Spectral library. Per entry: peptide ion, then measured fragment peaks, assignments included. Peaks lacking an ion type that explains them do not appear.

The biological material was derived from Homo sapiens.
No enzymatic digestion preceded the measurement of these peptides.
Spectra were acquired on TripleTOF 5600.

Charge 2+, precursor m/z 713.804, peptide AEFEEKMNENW
120.0820	57	immonium F
159.0920	100	immonium W
173.0950	50	a2
187.0870	19	y1-H2O
201.0900	65	b2
205.0980	21	y1
302.1120	28	y2-NH3
330.1460	23	b3-H2O
605.2470	36	y9-NH3++
676.2450	22	y5-NH3
705.2970	22	precursor-NH3++
734.3240	16	b6
979.4070	24	b8
1079.4530	31	y8
Confidence: 0.99